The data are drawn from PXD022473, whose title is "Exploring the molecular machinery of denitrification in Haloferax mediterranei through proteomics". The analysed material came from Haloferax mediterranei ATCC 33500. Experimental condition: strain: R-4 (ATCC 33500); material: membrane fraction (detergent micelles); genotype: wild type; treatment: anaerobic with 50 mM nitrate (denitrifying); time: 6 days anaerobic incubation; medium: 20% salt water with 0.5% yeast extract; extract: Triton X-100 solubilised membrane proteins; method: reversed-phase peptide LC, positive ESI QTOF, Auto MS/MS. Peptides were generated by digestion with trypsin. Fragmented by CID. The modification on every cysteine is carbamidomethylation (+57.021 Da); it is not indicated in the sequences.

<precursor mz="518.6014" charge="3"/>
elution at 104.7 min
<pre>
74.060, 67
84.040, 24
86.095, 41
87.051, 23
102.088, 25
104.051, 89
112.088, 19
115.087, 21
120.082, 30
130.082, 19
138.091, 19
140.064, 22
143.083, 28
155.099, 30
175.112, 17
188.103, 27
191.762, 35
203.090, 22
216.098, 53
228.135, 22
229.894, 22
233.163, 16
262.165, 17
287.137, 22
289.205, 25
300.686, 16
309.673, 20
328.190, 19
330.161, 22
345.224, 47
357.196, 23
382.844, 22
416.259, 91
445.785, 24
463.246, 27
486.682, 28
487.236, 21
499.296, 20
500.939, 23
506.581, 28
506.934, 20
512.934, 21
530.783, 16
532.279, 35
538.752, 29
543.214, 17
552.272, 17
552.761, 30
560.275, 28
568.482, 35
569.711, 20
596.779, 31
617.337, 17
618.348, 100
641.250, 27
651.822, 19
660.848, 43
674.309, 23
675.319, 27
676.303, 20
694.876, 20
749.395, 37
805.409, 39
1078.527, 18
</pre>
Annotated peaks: 345.224 is y3 | 416.259 is y4 | 618.348 is y6 | 749.395 is y7 | 216.098 is b2 | 805.409 is b7 | 499.296 is y5-H2O | 530.783 is y10-H2O++ | 660.848 is y12-H2O++ | 674.309 is b6-H2O | 188.103 is a2 | 512.934 is precursor-NH3+++ | 74.060 is immonium T | 86.095 is immonium L/I | 104.051 is immonium M | 112.088 is immonium R-NH3 | 120.082 is immonium F
Call: NTFISEIMTTAGLR
P(correct): 90%
Close rivals: nothing close
Elemental formula: C67H112N18O22S
Calculated mass: 1552.7919 Da
Error: -6.1 ppm
Intensity explained: 41%
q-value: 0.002
Protein: ABC-type cobalamin/Iron(III)-siderophore transport system, substrate-binding protein (fhuB, I3R3M4)
Position in protein: 204-217
Neutral mass: 1552.782 Da
Order not fixed by the main ion series: N1-T2, F3-I7, G12-R14